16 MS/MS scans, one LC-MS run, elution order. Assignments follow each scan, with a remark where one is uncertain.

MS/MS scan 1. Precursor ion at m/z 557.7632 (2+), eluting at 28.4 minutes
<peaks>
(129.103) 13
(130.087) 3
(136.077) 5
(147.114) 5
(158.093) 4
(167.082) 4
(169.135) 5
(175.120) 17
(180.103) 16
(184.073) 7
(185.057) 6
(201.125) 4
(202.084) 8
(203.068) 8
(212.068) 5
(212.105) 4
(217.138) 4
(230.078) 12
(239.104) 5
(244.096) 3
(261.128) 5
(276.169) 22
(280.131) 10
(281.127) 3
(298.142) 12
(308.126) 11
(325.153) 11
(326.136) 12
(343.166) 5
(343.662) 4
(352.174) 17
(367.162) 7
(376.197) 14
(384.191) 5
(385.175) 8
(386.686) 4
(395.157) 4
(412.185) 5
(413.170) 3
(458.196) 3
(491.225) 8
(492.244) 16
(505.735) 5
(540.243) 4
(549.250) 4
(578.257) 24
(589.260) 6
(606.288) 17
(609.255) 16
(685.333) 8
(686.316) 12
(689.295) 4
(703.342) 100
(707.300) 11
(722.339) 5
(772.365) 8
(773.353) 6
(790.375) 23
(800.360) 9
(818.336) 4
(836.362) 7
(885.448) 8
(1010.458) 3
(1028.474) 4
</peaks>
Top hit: NDLS[-18.0106]PNSETR (0.60) / ND[-18.0106]LSPNSETR (0.15)
Positional isomers that this scan does not fully resolve.
Peaks accounted for under the best match:
- 158.09: y1-NH3
- 167.08: int S[-18.0106]P
- 175.12: y1
- 202.08: a2
- 212.07: b2-H2O
- 212.11: int PN
- 230.08: b2
- 276.17: y2
- 280.13: int DLS[-18.0106]-H2O
- 281.13: int S[-18.0106]PN
- 298.14: int DLS[-18.0106]
- 325.15: b3-H2O
- 326.14: b3-NH3
- 343.17: b3
- 343.66: y6-NH3 2+
- 352.17: y6 2+
- 384.19: a4
- 386.69: y7 2+
- 395.16: b4-NH3
- 412.19: b4
- 491.23: b5-H2O
- 492.24: y4
- 549.25: prec-NH3 2+
- 589.26: y5-NH3
- 606.29: y5
- 685.33: y6-H2O
- 686.32: y6-NH3
- 703.34: y6
- 772.37: y7
- 885.45: y8

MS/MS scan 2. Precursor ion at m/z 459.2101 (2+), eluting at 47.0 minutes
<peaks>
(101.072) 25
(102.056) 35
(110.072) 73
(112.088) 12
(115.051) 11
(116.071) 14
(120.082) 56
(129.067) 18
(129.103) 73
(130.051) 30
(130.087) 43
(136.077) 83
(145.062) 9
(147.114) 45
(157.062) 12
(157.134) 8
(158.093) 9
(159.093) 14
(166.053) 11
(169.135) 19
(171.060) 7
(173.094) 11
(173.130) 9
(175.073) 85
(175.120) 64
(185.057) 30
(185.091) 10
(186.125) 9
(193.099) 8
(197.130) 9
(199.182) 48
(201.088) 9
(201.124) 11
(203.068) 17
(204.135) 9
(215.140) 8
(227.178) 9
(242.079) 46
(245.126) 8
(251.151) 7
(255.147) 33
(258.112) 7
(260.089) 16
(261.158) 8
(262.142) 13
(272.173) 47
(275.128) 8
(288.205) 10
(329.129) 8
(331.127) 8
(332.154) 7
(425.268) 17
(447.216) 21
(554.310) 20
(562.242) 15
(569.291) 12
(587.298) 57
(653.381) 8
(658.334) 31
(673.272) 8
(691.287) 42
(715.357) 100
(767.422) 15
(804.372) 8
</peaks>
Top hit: DSGAEWPR (0.99)
Peaks accounted for:
- 102.06: Imm-E
- 112.09: Imm-R-NH3
- 158.09: y1-NH3
- 159.09: Imm-W
- 175.07: a2
- 175.12: y1
- 185.06: b2-H2O
- 203.07: b2
- 242.08: b3-H2O
- 255.15: y2-NH3
- 258.11: int GAE
- 260.09: b3
- 272.17: y2
- 331.13: b4
- 569.29: y4-H2O
- 587.30: y4
- 658.33: y5
- 715.36: y6

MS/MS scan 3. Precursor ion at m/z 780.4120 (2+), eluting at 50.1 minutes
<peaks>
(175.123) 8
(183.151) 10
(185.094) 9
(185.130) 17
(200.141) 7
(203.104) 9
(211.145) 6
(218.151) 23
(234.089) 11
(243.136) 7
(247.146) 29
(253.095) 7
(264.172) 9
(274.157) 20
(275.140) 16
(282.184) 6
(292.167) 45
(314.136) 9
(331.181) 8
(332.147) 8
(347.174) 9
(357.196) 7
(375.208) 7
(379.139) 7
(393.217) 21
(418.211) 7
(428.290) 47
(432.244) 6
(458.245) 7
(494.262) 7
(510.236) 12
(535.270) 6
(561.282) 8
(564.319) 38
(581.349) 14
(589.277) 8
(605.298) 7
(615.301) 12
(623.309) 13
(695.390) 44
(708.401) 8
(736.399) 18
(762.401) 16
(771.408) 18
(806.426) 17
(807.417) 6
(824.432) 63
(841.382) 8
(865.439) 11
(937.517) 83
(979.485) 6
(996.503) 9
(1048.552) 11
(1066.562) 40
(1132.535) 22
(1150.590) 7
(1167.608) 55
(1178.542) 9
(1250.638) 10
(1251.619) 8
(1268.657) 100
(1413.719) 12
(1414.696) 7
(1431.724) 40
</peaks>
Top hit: KYTTELENH[+15.9949]PLAK (0.90)
Peaks accounted for:
- 183.15: int PL-CO
- 185.09: int TT-H2O
- 185.13: int LA
- 200.14: y2-H2O
- 203.10: int TT
- 211.15: int PL
- 218.15: y2
- 243.14: int EL
- 264.17: a2
- 274.16: b2-H2O
- 275.14: b2-NH3
- 282.18: int PLA
- 292.17: b2
- 314.14: int TTE-H2O
- 332.15: int TTE
- 375.21: b3-H2O
- 393.22: b3
- 428.29: y4
- 494.26: b4
- 510.24: int LENH[+15.9949]
- 564.32: y5-NH3
- 581.35: y5
- 605.30: b5-H2O
- 615.30: b10 2+
- 623.31: b5
- 695.39: y6
- 708.40: a6
- 736.40: b6
- 771.41: prec-H2O 2+
- 806.43: y7-H2O
- 824.43: y7
- 865.44: b7
- 937.52: y8
- 979.49: b8
- 1048.55: y9-H2O
- 1066.56: y9
- 1132.54: b9
- 1150.59: y10-NH3
- 1167.61: y10
- 1250.64: y11-H2O
- 1251.62: y11-NH3
- 1268.66: y11
- 1413.72: b12
- 1414.70: y12-NH3
- 1431.72: y12

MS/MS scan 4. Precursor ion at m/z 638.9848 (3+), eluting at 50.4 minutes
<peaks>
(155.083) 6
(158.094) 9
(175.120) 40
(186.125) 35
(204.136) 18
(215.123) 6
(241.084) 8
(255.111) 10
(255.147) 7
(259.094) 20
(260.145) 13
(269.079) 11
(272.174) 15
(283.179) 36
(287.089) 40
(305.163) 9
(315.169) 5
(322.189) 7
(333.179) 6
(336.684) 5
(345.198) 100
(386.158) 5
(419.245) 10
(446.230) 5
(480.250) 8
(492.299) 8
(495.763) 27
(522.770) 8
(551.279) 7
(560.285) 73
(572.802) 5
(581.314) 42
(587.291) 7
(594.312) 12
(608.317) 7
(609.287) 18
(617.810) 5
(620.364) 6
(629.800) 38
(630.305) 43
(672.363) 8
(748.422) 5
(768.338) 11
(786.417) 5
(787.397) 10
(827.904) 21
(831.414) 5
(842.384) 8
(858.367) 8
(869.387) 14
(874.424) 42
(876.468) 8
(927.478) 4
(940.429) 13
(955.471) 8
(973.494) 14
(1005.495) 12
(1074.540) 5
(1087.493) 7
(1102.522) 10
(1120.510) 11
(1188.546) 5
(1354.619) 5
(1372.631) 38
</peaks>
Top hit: MKPGKPSTFATC[+57.0215]QFEGK picked at isotope +1 (0.99)
Peaks accounted for:
- 186.13: y2-H2O
- 204.14: y2
- 260.15: b2
- 315.17: y3-H2O
- 333.18: y3
- 480.25: y4
- 768.34: y6
- 827.90: y15 2+
- 869.39: y7
- 940.43: y8
- 1087.49: y9
- 1188.55: y10
- 1354.62: y12-H2O
- 1372.63: y12

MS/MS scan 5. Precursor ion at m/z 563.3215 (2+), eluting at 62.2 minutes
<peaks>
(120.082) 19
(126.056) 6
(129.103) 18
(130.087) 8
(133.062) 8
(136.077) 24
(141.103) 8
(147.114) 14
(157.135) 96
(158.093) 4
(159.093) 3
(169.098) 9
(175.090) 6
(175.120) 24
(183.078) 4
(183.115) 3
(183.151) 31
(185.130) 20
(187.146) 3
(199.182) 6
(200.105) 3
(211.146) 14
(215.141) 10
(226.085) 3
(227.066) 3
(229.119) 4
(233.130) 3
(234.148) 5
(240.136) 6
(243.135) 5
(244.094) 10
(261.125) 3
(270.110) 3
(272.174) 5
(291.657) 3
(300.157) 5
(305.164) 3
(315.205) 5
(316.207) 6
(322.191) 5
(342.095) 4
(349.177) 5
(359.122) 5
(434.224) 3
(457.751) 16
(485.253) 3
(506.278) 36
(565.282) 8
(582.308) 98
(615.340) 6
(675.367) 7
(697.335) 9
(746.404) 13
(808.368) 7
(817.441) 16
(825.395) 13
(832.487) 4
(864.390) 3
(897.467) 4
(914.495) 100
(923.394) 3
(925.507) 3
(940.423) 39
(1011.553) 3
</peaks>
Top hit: LPPAAIQQMR picked at isotope +1 (0.99)
Peaks accounted for:
- 158.09: y1-NH3
- 175.12: y1
- 183.15: a2
- 211.15: b2
- 240.14: int PAA
- 434.22: y3
- 457.75: y8 2+
- 506.28: y9 2+
- 675.37: y5
- 746.40: y6
- 817.44: y7
- 897.47: y8-NH3
- 914.50: y8
- 1011.55: y9

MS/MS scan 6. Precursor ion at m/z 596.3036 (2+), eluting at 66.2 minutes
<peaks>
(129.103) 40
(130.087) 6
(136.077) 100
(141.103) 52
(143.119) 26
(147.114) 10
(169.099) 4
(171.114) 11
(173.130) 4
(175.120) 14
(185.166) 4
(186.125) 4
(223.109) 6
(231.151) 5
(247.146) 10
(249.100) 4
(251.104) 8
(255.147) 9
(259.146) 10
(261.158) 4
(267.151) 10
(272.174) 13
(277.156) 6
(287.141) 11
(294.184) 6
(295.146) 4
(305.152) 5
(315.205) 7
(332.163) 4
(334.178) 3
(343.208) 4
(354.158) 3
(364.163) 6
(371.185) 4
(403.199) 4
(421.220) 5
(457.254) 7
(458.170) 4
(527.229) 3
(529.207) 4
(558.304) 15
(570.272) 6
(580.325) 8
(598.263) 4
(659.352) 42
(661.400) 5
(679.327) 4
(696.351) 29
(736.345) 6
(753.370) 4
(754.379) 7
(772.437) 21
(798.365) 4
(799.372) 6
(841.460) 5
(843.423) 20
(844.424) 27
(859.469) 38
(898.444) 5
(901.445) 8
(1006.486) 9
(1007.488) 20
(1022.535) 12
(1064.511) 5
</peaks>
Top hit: K[+57.0215]YFPYNFR (0.60)
Peaks accounted for:
- 136.08: Imm-Y
- 175.12: y1
- 332.16: b2-NH3
- 679.33: y5-NH3
- 696.35: y5
- 843.42: y6
- 1006.49: y7

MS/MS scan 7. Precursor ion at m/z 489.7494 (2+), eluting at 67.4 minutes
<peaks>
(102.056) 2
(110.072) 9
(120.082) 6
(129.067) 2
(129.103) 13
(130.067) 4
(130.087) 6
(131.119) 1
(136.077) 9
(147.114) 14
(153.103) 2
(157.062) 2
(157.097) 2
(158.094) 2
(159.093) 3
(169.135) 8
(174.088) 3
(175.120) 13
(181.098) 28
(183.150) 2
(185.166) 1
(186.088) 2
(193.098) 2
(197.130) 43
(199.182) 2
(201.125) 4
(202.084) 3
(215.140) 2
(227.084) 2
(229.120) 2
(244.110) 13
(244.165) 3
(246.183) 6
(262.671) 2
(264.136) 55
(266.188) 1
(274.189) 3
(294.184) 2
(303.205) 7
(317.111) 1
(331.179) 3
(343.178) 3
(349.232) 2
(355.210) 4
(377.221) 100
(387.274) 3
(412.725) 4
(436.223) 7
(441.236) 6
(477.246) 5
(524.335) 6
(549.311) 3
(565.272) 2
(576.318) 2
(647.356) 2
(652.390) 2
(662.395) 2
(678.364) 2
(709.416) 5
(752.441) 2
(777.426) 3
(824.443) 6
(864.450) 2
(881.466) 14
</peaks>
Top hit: NSDLISW[+15.9949]K (0.40)
Peaks accounted for:
- 129.10: y1-H2O
- 130.09: y1-NH3
- 147.11: y1
- 159.09: Imm-W
- 174.09: a2
- 202.08: b2
- 317.11: b3
- 331.18: y2-H2O
- 436.22: y3
- 549.31: y4
- 662.40: y5
- 777.43: y6
- 864.45: y7

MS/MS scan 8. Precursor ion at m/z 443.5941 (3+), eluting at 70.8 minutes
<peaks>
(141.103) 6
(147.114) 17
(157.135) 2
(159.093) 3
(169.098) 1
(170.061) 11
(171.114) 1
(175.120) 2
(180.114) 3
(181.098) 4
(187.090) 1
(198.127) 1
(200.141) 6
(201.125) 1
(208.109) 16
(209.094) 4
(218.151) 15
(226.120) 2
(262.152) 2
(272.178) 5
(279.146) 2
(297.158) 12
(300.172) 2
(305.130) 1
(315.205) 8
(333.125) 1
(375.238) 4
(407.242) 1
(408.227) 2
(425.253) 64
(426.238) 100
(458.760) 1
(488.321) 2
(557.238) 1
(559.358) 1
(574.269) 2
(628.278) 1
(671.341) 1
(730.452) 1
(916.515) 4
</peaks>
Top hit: LWIGEGK[+57.0215]EIVK (0.35)
Peaks accounted for:
- 147.11: y1
- 159.09: Imm-W
- 272.18: a2
- 300.17: b2
- 458.76: y8 2+
- 730.45: y6
- 916.52: y8

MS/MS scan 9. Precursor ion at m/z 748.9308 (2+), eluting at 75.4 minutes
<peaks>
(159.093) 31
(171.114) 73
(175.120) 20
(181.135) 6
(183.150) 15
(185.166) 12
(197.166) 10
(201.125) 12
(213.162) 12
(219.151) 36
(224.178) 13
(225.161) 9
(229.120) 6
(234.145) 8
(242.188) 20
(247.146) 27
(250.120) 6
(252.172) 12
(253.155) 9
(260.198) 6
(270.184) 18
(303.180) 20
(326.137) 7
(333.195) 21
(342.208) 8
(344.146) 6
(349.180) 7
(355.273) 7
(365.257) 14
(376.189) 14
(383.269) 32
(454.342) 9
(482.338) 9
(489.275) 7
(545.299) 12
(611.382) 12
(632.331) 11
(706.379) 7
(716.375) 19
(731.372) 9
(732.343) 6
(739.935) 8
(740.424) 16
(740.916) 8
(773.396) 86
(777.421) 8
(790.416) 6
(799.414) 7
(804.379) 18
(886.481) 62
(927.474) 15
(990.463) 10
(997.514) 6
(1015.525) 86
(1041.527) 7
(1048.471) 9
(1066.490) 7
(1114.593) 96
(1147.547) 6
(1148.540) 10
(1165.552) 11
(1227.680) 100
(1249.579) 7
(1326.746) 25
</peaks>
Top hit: [+42.0106]-KVIVEIGGQVEQR (0.90)
Peaks accounted for:
- 171.11: b1
- 175.12: y1
- 185.17: int VI-CO
- 201.13: int VE-CO
- 213.16: int VI
- 229.12: int VE
- 242.19: a2
- 252.17: b2-H2O
- 253.16: b2-NH3
- 270.18: b2
- 303.18: y2
- 342.21: int IVE
- 355.27: a3
- 365.26: b3-H2O
- 383.27: b3
- 454.34: a4
- 482.34: b4
- 611.38: b5
- 716.38: y6
- 740.42: prec-NH3 2+
- 773.40: y7
- 886.48: y8
- 997.51: y9-H2O
- 1015.53: y9
- 1114.59: y10
- 1227.68: y11
- 1326.75: y12

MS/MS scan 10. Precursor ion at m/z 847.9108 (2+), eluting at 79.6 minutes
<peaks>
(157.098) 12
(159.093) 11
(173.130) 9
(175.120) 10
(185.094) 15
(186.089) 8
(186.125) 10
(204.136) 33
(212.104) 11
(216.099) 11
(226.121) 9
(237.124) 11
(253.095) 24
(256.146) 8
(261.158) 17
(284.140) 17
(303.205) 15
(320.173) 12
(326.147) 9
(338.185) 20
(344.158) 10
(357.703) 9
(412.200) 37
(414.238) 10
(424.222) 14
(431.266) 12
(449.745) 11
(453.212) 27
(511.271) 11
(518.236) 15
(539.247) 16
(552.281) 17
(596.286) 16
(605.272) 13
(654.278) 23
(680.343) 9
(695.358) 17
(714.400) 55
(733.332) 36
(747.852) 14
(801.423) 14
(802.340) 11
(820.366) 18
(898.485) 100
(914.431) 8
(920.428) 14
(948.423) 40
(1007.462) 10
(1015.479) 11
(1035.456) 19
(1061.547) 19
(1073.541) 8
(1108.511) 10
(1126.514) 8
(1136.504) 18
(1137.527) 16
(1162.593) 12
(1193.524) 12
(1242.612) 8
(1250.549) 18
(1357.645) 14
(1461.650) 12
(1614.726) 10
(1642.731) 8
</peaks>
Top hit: SLHDVQTLFN[+0.9840]DYNK (0.99)
Peaks accounted for:
- 173.13: a2
- 261.16: y2
- 320.17: b3-H2O
- 338.19: b3
- 424.22: y3
- 453.21: b4
- 539.25: y4
- 552.28: b5
- 654.28: y5
- 680.34: b6
- 747.85: y12 2+
- 914.43: y7
- 1015.48: y8
- 1126.51: y9-NH3
- 1242.61: y10
- 1357.65: y11

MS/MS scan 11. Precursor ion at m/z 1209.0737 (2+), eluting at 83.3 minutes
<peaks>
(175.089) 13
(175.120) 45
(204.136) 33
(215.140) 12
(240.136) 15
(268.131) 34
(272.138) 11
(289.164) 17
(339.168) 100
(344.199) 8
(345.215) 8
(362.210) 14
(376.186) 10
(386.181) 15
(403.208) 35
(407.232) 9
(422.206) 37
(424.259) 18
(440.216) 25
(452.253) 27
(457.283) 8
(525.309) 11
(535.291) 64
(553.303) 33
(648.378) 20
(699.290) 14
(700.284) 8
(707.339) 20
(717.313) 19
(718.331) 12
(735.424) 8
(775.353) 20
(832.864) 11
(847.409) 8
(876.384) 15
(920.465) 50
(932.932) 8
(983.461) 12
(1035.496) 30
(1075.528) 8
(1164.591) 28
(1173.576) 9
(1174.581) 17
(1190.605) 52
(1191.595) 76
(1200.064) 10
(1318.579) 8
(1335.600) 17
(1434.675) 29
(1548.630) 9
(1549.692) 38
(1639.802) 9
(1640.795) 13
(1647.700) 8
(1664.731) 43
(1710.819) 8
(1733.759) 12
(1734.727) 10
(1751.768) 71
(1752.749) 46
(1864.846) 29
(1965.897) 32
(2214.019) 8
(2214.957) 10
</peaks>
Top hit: DGLALTLSN[-17.0265]DVQGDDGRPAYGDGK (0.40)
Peaks accounted for:
- 204.14: y2
- 268.13: b3-H2O
- 339.17: b4-H2O
- 376.19: y4
- 452.25: b5-H2O
- 553.30: b6-H2O
- 707.34: y7
- 775.35: y15 2+
- 920.47: y9
- 983.46: b10
- 1035.50: y10
- 1200.06: prec-H2O 2+
- 1318.58: y13-NH3
- 1335.60: y13
- 1434.68: y14
- 1549.69: y15
- 1710.82: b17
- 1733.76: y17
- 2214.02: b22

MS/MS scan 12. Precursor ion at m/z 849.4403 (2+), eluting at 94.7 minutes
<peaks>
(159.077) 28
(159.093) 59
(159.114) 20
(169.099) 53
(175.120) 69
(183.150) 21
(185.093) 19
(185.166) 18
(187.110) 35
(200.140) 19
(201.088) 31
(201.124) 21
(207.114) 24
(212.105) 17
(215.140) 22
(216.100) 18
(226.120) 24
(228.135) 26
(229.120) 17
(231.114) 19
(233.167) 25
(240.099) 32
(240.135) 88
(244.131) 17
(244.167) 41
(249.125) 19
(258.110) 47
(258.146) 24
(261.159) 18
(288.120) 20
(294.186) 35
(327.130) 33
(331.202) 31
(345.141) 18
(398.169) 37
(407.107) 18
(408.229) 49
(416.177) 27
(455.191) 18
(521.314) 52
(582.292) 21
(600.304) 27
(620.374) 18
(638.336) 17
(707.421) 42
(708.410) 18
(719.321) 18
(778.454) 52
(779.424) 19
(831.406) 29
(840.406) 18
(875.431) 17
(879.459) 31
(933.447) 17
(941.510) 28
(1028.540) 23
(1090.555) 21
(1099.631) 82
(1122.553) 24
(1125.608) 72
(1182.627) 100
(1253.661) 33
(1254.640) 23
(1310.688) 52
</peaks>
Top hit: VSAEGAGPSYASVLNFK picked at isotope +1 (0.99)
Peaks accounted for:
- 159.11: a2
- 169.10: b2-H2O
- 187.11: b2
- 226.12: int AGP
- 240.10: int AEG-H2O
- 240.14: b3-H2O
- 258.11: int AEG
- 258.15: b3
- 288.12: int SAE
- 294.19: y2
- 345.14: int SAEG
- 408.23: y3
- 521.31: y4
- 620.37: y5
- 707.42: y6
- 778.45: y7
- 941.51: y8
- 1028.54: y9
- 1125.61: y10
- 1182.63: y11
- 1253.66: y12
- 1310.69: y13

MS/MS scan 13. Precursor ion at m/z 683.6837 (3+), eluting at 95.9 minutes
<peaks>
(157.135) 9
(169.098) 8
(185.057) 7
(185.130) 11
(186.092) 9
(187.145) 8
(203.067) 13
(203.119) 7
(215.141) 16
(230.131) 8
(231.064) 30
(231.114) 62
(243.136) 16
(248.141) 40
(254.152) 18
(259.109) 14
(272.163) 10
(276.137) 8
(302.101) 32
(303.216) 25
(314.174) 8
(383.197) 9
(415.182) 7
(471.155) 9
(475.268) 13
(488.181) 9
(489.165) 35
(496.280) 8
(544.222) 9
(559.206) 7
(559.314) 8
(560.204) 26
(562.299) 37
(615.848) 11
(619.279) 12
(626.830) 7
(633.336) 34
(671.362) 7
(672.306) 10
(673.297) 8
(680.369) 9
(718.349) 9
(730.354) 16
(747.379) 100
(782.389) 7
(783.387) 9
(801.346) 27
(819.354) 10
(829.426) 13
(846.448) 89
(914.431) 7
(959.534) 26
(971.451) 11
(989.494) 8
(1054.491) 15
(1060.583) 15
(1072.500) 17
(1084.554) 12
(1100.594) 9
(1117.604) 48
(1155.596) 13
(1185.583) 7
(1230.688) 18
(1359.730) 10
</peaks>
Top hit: QFN[+0.9840]DALELGTIVNASGDRK (0.95)
Peaks accounted for:
- 157.14: int AL-CO
- 185.13: int AL
- 187.15: int TI-CO
- 203.07: int N[+0.9840]D-CO
- 215.14: int TI
- 231.06: int N[+0.9840]D
- 243.14: int LE
- 248.14: a2
- 254.15: int LGT-H2O
- 259.11: b2-NH3
- 272.16: int LGT
- 276.14: b2
- 302.10: int N[+0.9840]DA
- 303.22: y2
- 314.17: int ALE
- 475.27: y4
- 488.18: b4-H2O
- 489.17: b4-NH3
- 560.20: b5-NH3
- 562.30: y5
- 615.85: y12 2+
- 633.34: y6
- 671.36: y13-H2O 2+
- 672.31: b6-H2O
- 680.37: y13 2+
- 730.35: y7-NH3
- 747.38: y7
- 801.35: b7-H2O
- 819.35: b7
- 829.43: y8-NH3
- 846.45: y8
- 914.43: b8-H2O
- 959.53: y9
- 971.45: b9-H2O
- 1060.58: y10
- 1072.50: b10-H2O
- 1117.60: y11
- 1185.58: b11-H2O
- 1230.69: y12
- 1359.73: y13

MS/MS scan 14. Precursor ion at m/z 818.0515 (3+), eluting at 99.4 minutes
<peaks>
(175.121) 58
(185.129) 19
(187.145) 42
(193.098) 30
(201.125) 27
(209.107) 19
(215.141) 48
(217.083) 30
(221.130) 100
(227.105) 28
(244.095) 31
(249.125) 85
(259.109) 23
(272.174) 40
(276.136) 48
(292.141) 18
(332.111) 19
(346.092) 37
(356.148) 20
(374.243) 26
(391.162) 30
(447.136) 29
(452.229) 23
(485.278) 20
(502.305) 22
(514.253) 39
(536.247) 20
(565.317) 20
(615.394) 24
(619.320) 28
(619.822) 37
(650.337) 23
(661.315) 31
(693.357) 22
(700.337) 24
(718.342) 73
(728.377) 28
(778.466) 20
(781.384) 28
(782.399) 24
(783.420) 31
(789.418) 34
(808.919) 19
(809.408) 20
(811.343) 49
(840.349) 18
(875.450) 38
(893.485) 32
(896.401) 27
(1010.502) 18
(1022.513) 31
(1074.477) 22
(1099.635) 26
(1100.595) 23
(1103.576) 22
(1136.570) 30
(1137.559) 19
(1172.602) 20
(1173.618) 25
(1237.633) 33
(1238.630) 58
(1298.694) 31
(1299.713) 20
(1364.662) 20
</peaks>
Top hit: FQDPGHQ[+0.9840]FEDLNEDYLQNLK picked at isotope +1 (0.50) / FQDPGHQFEDLNEDYLQNLK picked at isotope +2 (0.35)
The 1 Da shift has two readings: isotope or deamidation.
Peaks accounted for under the best match:
- 259.11: b2-NH3
- 276.14: b2
- 374.24: y3
- 391.16: b3
- 485.28: y4-NH3
- 502.31: y4
- 615.39: y5
- 778.47: y6
- 811.34: b7
- 875.45: y7-H2O
- 893.49: y7
- 1022.51: y8
- 1136.57: y9
- 1364.66: y11

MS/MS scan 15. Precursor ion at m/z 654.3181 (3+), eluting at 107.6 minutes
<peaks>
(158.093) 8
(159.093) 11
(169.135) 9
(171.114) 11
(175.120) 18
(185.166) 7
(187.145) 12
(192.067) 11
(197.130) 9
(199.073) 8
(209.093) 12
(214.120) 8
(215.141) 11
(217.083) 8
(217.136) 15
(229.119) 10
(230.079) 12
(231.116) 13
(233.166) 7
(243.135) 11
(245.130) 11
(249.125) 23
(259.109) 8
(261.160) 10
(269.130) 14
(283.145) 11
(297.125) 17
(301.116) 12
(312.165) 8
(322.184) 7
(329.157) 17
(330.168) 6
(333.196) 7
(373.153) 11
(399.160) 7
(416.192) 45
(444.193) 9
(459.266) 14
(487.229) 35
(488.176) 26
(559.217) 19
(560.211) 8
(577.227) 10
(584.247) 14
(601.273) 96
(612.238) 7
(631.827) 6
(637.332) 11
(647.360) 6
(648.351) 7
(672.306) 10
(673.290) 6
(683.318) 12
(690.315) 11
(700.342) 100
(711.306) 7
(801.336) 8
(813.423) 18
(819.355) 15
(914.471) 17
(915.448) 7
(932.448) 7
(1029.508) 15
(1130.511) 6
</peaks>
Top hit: EFNDALELDTIVNASGD[-18.0106]R (0.85)
Peaks accounted for:
- 158.09: y1-NH3
- 175.12: y1
- 187.15: int TI-CO
- 197.13: int TI-H2O
- 199.07: int DT-H2O
- 214.12: int VN
- 215.14: int TI
- 217.08: int DT
- 229.12: int LD
- 230.08: int ND
- 243.14: int LE
- 249.13: a2
- 259.11: b2-H2O
- 301.12: int NDA
- 329.16: y3
- 330.17: int LDT
- 373.15: b3-H2O
- 399.16: y4-NH3
- 416.19: y4
- 487.23: y5
- 488.18: b4-H2O
- 559.22: b5-H2O
- 560.21: b5-NH3
- 577.23: b5
- 584.25: y6-NH3
- 601.27: y6
- 672.31: b6-H2O
- 673.29: b6-NH3
- 683.32: y7-NH3
- 690.32: b6
- 700.34: y7
- 801.34: b7-H2O
- 813.42: y8
- 819.36: b7
- 914.47: y9
- 932.45: b8
- 1029.51: y10
- 1130.51: b10-H2O

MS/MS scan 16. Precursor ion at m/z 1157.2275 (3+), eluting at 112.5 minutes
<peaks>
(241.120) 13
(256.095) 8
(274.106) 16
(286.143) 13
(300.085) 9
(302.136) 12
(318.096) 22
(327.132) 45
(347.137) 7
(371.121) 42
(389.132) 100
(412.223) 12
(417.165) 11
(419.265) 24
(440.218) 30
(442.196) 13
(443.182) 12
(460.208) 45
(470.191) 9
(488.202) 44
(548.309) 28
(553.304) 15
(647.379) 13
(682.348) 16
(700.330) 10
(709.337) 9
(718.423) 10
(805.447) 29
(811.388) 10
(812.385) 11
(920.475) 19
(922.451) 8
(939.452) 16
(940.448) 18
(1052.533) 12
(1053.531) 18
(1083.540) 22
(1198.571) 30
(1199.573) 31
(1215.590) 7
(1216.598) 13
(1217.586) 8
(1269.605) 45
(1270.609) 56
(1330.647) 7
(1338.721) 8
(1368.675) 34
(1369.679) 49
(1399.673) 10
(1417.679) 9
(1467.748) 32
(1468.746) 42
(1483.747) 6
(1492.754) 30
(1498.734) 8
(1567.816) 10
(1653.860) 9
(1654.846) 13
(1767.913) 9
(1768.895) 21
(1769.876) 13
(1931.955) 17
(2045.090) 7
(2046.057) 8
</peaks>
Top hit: ADSDVPNDILEEQLYNSVVVADYDSAVEK[+57.0215]SK (0.65) / ADSDVPNDILEEQLYNSVVVADYDSAVEKSK[+57.0215] (0.05)
Positional isomers that this scan does not fully resolve.
Peaks accounted for under the best match:
- 256.10: b3-H2O
- 274.11: b3
- 286.14: int VAD
- 300.09: int DSD-H2O
- 302.14: int SDV
- 318.10: int DSD
- 327.13: int PND
- 371.12: b4-H2O
- 389.13: b4
- 417.17: int DSDV
- 419.27: y3
- 440.22: int PNDI
- 460.21: a5
- 470.19: b5-H2O
- 488.20: b5
- 548.31: y4
- 553.30: int PNDIL
- 647.38: y5
- 682.35: int PNDILE
- 718.42: y6
- 805.45: y7
- 920.48: y8
- 1083.54: y9
- 1198.57: y10
- 1199.57: y10 M+1
- 1215.59: y21 2+
- 1269.61: y11
- 1270.61: y11 M+1
- 1368.68: y12
- 1369.68: y12 M+1
- 1467.75: y13
- 1468.75: y13 M+1
- 1653.86: y15

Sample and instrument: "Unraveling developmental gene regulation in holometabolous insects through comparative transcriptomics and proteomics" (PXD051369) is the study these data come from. This sample is of Bombyx mori origin. Conditions of this sample: material: whole animal; time: egg, freshly laid (white); stage: egg. Protease used: trypsin. The spectra come from Orbitrap Exploris 480, and fragmentation was by HCD.